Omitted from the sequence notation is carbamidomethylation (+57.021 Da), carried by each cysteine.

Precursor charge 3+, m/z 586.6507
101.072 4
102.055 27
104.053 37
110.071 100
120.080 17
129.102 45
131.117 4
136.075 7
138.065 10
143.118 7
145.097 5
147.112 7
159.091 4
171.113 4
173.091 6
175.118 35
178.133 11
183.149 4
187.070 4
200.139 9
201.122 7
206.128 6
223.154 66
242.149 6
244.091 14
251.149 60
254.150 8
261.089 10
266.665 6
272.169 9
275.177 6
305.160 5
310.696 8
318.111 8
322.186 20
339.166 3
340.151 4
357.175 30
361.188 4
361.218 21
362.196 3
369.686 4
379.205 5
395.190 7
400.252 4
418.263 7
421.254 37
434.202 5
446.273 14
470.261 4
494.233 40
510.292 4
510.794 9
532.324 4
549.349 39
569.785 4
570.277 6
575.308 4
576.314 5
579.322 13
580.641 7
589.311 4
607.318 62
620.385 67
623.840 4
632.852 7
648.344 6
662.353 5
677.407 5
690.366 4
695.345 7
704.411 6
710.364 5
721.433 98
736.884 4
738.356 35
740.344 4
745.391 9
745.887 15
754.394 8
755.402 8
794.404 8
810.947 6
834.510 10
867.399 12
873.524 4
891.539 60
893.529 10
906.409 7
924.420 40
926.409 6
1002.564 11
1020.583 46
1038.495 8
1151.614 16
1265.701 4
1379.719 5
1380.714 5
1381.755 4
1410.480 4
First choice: HLQDLMEGLTAKVFR (prob. 99%)
Elemental formula: C78H128N22O22S | Monoisotopic mass: 1756.9294 Da | Intensity explained: 83% | Residues the ladder does not order: none
Identified fragments: y1 +R = 175.118, y2 +F = 322.186, y3 +V = 421.254, y4 +K = 549.349, y4^2+ = 275.177, y5 +A = 620.385, y5^2+ = 310.696, y6 +T = 721.433, y6^2+ = 361.218, y7 +L = 834.510, y8 +G = 891.539, y8^2+ = 446.273, y9 +E = 1020.583, y9^2+ = 510.794, y10 +M = 1151.614, y10^2+ = 576.314, y11^2+ +L = 632.852, y12 +D = 1379.719, y12^2+ = 690.366, y13^2+ +Q = 754.394, y14^2+ +L = 810.947, b2 +HL = 251.149, b3 +Q = 379.205, b4 +D = 494.233, b5 +L = 607.318, b6 +M = 738.356, b6^2+ = 369.686, b7 +E = 867.399, b7^2+ = 434.202, b8 +G = 924.420, b10^2+ +LT = 569.785, y2-NH3 = 305.160, y4-NH3 = 532.324, y4-NH3^2+ = 266.665, y6-NH3 = 704.411, y8-H2O = 873.524, y9-H2O = 1002.564, y13-H2O^2+ = 745.391, y13-NH3^2+ = 745.887, b5-H2O = 589.311, b8-H2O = 906.409, b13-NH3^2+ = 710.364, a2 = 223.154, a5 = 579.322, precursor-H2O^3+ = 580.641, int. GL-CO = 143.118, int. TA-CO = 145.097, int. GL = 171.113, int. TA = 173.091, int. EG = 187.070, int. AK = 200.139, int. LQ = 242.149, int. QD = 244.091, int. ME = 261.089, int. MEG = 318.111, int. LQD = 357.175, int. TAKV = 400.252, int. LQDL = 470.261, imm. Q = 101.072, imm. E = 102.055, imm. M = 104.053, imm. H = 110.071, imm. F = 120.080, y12 M+1 = 1380.714

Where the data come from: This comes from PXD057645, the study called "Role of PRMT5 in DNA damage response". Species sampled: Homo sapiens. Conditions of this sample: treatment: untreated. Digest: trypsin. Recorded with HCD fragmentation (instrument: Orbitrap Exploris 240).